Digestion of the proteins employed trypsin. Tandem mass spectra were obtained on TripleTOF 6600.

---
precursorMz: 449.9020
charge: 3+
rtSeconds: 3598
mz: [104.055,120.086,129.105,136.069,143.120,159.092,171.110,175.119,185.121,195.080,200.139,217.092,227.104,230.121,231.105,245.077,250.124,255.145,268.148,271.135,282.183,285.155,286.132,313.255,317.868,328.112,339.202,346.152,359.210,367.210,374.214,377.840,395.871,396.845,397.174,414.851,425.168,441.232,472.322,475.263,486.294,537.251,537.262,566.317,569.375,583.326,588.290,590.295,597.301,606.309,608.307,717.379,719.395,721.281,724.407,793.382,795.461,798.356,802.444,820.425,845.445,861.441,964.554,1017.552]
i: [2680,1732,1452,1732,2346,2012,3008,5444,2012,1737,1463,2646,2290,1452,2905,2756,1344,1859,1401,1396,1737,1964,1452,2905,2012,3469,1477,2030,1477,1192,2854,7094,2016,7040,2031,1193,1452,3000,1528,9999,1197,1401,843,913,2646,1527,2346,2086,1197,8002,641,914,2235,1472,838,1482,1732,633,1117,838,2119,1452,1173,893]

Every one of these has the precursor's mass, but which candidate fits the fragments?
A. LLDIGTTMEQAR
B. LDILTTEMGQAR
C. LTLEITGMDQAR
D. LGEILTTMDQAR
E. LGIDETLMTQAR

E, i.e. LGIDETLMTQAR.

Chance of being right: 99%
Ion assignments: y(1) at 175.119, y(3) at 374.214, y(4) at 475.263, y(5) at 606.309, y(6) at 719.395, y(7) at 820.425, b(2) at 171.110, y(5)-H2O at 588.290, a(2) at 143.120, imm. M at 104.055